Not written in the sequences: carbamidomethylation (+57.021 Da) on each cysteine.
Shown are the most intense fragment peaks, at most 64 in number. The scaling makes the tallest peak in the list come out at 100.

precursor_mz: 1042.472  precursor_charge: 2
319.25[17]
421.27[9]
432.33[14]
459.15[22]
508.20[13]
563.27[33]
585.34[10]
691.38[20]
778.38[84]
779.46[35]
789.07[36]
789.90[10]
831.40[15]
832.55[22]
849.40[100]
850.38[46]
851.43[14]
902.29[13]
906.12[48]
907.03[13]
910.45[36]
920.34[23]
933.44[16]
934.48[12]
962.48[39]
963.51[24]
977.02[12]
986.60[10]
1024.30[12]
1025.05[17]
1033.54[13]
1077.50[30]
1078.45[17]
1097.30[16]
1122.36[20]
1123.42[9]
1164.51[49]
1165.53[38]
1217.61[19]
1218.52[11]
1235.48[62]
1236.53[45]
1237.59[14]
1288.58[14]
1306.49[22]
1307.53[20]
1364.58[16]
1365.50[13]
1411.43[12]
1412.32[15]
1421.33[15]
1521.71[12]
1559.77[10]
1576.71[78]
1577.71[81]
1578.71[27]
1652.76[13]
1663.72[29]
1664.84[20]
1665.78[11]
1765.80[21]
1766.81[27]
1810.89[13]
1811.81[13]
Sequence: ICFSPDEASDIASQMIGSR (very high, 99%)
Mods: only the fixed ones | Cleavages seen: 13 of 18 | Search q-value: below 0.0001 | Neutral mass: 2082.929 Da | Order not shown by the fragments: I1-C2, P5-D6, E7-A8, G17-R19
Annotated peaks: 319.25 (y3) | 421.27 (b3) | 432.33 (y4) | 508.20 (b4) | 563.27 (y5) | 691.38 (y6) | 778.38 (y7) | 779.46 (y7 iso1) | 789.07 (y15^2) | 831.40 (y8-18 or b7-18) | 832.55 (y16^2) | 849.40 (y8) | 850.38 (y8 iso1) | 902.29 (b8-18) | 906.12 (y17^2) | 920.34 (b8) | 962.48 (y9) | 963.51 (y9 iso1) | 977.02 (y18-18^2) | 1033.54 (parent-18^2) | 1077.50 (y10) | 1078.45 (y10 iso1) | 1122.36 (b10) | 1123.42 (b10 iso1) | 1164.51 (y11) | 1165.53 (y11 iso1) | 1217.61 (y12-18) | 1235.48 (y12 or b11) | 1288.58 (b12-18) | 1306.49 (b12) | 1307.53 (b12 iso1) | 1364.58 (y13) | 1365.50 (y13 iso1) | 1521.71 (b14) | 1559.77 (y15-17) | 1576.71 (y15) | 1577.71 (y15 iso1) | 1652.76 (b15) | 1663.72 (y16) | 1664.84 (y16 iso1) | 1765.80 (b16) | 1766.81 (b16 iso1) | 1810.89 (y17) | 1811.81 (y17 iso1)

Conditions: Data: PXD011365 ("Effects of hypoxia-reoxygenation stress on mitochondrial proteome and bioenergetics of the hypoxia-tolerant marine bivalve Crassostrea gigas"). Sample species: Magallana gigas. Recorded for this sample: material: gill mitochondria; extract: phosphoprotein-enriched mitochondrial proteins. Proteins were proteolysed with trypsin. Fragment m/z values are accurate only to about 0.5.